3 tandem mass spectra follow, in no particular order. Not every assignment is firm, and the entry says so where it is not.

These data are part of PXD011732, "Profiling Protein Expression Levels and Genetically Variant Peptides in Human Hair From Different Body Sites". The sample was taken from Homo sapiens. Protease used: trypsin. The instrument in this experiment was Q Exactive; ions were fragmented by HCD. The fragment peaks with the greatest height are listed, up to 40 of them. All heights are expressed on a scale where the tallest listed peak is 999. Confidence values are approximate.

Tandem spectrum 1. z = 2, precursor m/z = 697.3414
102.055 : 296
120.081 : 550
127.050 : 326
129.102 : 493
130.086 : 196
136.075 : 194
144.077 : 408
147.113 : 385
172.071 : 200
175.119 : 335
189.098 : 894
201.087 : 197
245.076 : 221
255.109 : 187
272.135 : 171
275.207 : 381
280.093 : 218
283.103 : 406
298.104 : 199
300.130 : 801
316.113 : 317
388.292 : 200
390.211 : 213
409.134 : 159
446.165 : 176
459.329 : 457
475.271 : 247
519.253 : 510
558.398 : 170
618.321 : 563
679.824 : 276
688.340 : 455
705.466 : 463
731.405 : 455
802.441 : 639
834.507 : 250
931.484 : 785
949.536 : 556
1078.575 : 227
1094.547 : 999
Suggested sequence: [Carbamidomethyl]-NQYEALVETNR
Conf.: 80%
Also possible: none of these [20%]
Assigned peaks: 102.055 is imm(E), 136.075 is imm(Y), 144.077 is a1, 172.071 is b1, 175.119 is y1, 201.087 is EA internal, 272.135 is a2, 283.103 is b2-NH3, 300.130 is b2, 390.211 is y3, 446.165 is b3-NH3, 519.253 is y4, 618.321 is y5, 688.340 is precursor-H2O 2+, 731.405 is y6, 802.441 is y7, 931.484 is y8, 1094.547 is y9

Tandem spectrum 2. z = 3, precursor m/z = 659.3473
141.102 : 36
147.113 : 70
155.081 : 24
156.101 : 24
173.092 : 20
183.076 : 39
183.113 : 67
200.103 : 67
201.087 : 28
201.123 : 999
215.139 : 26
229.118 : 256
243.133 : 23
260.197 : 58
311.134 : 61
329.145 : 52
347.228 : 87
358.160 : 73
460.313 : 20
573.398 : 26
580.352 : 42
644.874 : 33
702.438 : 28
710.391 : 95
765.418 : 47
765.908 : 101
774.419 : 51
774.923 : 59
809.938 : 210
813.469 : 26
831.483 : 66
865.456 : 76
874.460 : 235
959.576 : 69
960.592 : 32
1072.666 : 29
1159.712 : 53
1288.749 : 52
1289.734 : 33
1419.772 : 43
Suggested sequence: DLEAQMESLKEELLSLK
Conf.: 99%
Chemical formula: C85H146N20O31S
Bond coverage: 15 of 16
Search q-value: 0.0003
Species: Homo sapiens
Assigned peaks: 147.113 is y1, 173.092 is EA-CO internal, 183.076 is EA-H2O internal, 200.103 is AQ internal, 201.087 is EA internal, 201.123 is a2, 215.139 is LE-CO internal, 229.118 is b2, 243.133 is LE internal, 260.197 is y2, 311.134 is EAQ-H2O internal, 329.145 is EAQ internal, 347.228 is y3, 358.160 is b3, 460.313 is y4, 573.398 is y5, 580.352 is y10 2+, 644.874 is y11 2+, 702.438 is y6, 710.391 is y12 2+, 765.418 is y13-H2O 2+, 765.908 is y13-NH3 2+, 774.419 is y13 2+, 774.923 is y13 2+ isotope, 809.938 is y14 2+, 813.469 is y7-H2O, 831.483 is y7, 865.456 is y15-H2O 2+, 874.460 is y15 2+, 959.576 is y8, 1072.666 is y9, 1419.772 is y12

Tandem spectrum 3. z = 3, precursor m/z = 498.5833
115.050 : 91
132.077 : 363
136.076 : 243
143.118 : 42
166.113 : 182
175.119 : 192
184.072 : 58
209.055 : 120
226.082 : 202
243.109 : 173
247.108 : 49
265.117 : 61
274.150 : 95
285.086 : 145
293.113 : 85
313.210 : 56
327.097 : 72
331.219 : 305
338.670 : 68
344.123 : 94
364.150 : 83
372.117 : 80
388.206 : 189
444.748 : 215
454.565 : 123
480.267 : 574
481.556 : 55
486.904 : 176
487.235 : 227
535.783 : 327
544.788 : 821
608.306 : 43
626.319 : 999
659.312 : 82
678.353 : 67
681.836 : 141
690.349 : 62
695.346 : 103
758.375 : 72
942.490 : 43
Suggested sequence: NQYEALVETN[Deamidated]RR
Conf.: 99%
Chemical formula: C62H100N20O23
Bond coverage: 10 of 11
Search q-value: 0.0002
Species: Homo sapiens
Assigned peaks: 136.076 is imm(Y), 166.113 is y2 2+, 175.119 is y1, 226.082 is b2-NH3, 243.109 is b2, 265.117 is YE-CO internal, 274.150 is y4 2+, 293.113 is YE internal, 313.210 is y2-H2O, 331.219 is y2, 338.670 is y5 2+, 364.150 is YEA internal, 388.206 is y6 2+, 444.748 is y7 2+, 480.267 is y8 2+, 535.783 is y9-H2O 2+, 544.788 is y9 2+, 626.319 is y10 2+, 659.312 is y5-NH3, 681.836 is y11-NH3 2+, 690.349 is y11 2+, 758.375 is y6-NH3, 942.490 is y8-NH3